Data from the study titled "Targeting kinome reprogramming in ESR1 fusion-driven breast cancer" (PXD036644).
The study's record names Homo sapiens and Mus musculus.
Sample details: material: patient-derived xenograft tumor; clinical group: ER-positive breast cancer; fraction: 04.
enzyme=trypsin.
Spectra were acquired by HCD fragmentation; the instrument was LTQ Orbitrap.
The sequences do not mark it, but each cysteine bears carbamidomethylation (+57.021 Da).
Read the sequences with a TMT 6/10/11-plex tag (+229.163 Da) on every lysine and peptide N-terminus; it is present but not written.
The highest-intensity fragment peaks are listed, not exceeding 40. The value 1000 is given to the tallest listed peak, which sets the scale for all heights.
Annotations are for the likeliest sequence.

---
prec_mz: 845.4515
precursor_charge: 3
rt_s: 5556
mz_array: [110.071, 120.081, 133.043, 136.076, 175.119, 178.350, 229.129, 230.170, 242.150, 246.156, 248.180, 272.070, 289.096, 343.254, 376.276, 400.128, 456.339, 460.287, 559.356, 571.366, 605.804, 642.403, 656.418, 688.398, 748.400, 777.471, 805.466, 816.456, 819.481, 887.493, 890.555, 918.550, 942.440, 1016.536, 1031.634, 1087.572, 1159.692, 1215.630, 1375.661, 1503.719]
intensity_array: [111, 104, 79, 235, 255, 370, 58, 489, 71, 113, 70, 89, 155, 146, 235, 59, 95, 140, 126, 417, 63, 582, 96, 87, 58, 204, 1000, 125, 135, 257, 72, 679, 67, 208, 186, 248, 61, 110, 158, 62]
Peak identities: 175.12 (y1+), 246.16 (y2+), 460.29 (y4+), 559.36 (y5+), 688.40 (y6+), 816.46 (y7+), 887.49 (y8+), 1016.54 (y9+), 1087.57 (y10+), 1215.63 (y11+), 1375.66 (y12+), 1503.72 (y13+), 343.25 (b1+), 456.34 (b2+), 571.37 (b3+), 642.40 (b4+), 805.47 (b5+), 918.55 (b6+), 1031.63 (b7+), 1159.69 (b8+), 229.13 (y2-NH3+), 777.47 (a5+), 890.56 (a6+), 242.15 (internal IQ), 289.10 (internal QC), 133.04 (Imm-C(cam)), 136.08 (Imm-Y), 230.17 (intact tag)
First choice: LIDAYIIQCQAEAQEVTIAR
Est. probability: 0.90
Modified residues: only the fixed ones | Formula: C108[13C]4H185N28[15N]O35S | Error: -3.4 ppm | Cleavages seen: 18 of 19 | Observed mass: 2533.333 Da | Residues the ladder does not order: T17-I18